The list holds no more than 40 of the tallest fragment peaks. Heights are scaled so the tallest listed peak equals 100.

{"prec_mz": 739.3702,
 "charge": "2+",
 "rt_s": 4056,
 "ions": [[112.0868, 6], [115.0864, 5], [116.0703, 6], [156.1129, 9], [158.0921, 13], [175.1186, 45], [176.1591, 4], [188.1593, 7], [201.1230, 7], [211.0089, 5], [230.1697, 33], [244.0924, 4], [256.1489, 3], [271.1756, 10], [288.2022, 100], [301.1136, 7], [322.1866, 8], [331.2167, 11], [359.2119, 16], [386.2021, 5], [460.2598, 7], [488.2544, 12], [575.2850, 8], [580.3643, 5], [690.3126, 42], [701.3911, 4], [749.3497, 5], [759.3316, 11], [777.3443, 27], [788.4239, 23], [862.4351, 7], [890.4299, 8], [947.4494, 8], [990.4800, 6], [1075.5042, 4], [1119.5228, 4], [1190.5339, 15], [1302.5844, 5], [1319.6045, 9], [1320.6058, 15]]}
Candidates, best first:
#1 (tmt)-EESDSLGQDLR (confident)
Mods: a TMT 6/10/11-plex tag on the N-terminus | Precursor error: -0.0 ppm | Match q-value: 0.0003 | Taxon: Homo sapiens | Observed mass: 1476.726 Da | Order not fixed by the main ion series: none
Ions assigned:
112.0868  imm. R-NH3
158.0921  y1-NH3
175.1186  y1
201.1230  internal-SL
230.1697  whole tag
244.0924  internal-QD
271.1756  y2-NH3
288.2022  y2
301.1136  internal-GQD
331.2167  a1
359.2119  b1
386.2021  y3-NH3
460.2598  a2
488.2544  b2
575.2850  b3
690.3126  b4
701.3911  y6
749.3497  a5
759.3316  b5-H2O
777.3443  b5
788.4239  y7
862.4351  a6
890.4299  b6
947.4494  b7
990.4800  y9
1075.5042  b8
1119.5228  y10
1190.5339  b9

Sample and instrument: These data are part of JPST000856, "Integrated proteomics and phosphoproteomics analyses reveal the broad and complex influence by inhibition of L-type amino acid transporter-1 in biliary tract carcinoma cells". Species: Homo sapiens. Sample details: strain: KKU-213; material: biliary tract cancer cells; extract: whole proteome. Cleaved with trypsin. The instrument used was Q Exactive.